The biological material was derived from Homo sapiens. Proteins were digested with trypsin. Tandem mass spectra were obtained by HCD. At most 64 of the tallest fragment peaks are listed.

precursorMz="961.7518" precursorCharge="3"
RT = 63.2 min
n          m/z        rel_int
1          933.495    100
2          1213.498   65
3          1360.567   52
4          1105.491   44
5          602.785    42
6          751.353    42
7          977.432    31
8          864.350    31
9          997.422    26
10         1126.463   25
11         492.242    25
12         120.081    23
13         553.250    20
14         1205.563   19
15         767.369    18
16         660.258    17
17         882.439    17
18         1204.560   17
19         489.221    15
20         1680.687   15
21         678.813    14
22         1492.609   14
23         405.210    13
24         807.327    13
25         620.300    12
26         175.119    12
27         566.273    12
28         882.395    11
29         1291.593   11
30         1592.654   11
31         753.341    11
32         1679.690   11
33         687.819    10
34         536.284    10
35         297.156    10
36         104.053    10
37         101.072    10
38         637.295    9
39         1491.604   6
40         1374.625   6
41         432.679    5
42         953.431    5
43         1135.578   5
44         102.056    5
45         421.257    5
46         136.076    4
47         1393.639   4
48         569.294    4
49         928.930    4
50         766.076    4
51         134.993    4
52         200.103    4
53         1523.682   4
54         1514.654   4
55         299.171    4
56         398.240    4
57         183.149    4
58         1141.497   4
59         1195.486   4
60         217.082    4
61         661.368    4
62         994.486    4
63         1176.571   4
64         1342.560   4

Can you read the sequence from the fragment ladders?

The precursor at m/z 961.7518 with charge 3+ has a neutral mass of 2882.234 Da.

We read the y series from the C-terminus, starting from water plus a proton (19.018):
y1 175.119: +156.101 = R
y3 405.210: +230.091 = a gap that fits E + T, or M + V (order open)
y4 492.242: +87.032 = S
y5 620.300: +128.058 = Q
y6 767.369: +147.069 = F
y7 882.395: +115.026 = D
y8 997.422: +115.027 = D
y9 1126.463: +129.041 = E
y10 1213.498: +87.035 = S
y11 1360.567: +147.069 = F
y12 1491.604: +131.037 = M
y13 1592.654: +101.050 = T
y14 1679.690: +87.036 = S
From the last y ion to the whole peptide (MH+): 1203.55 = residues left unassigned

For the b series, read from the N-terminus and start from a proton (1.007):
b? 660.258: +659.251 = residues left unassigned
b? 807.327: +147.069 = F
b? 864.350: +57.023 = G
b? 977.432: +113.082 = L/I
b? 1105.491: +128.059 = Q
b? 1204.560: +99.069 = V
b? 1291.593: +87.033 = S
b? 1523.682: +232.089 = a gap that fits M + T (order open)

Result: {659.251}FGLQVSTMFSEDDFQS{230.091}R, incomplete where a mass is shown. Leu and Ile weigh the same, so both are written L.

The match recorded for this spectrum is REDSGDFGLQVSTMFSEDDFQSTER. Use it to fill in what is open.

Gap 659.251 -> REDSGD (659.251)
Gap 230.091 -> TE (230.090)
The whole peptide comes to 2882.230 Da, against 2882.234 measured.

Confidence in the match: 99%
Fragment matches:
175.119	y1
405.210	y3
492.242	y4
620.300	y5
767.369	y6
882.395	y7
997.422	y8
1126.463	y9
1213.498	y10
1360.567	y11
1491.604	y12
1592.654	y13
1679.690	y14
660.258	b6
807.327	b7
864.350	b8
432.679	b8²⁺
977.432	b9
489.221	b9²⁺
1105.491	b10
553.250	b10²⁺
1204.560	b11
602.785	b11²⁺
1291.593	b12
1523.682	b14
1195.486	y10-H2O
1342.560	y11-H2O
637.295	b12-H2O²⁺
1374.625	b13-H2O
687.819	b13-H2O²⁺
753.341	b14-H2O²⁺
1176.571	a11
217.082	int(SE)
299.171	int(GLQ)
398.240	int(GLQV)
101.072	imm Q
102.056	imm E
104.053	imm M
120.081	imm F
1205.563	b11 13C
1680.687	y14 13C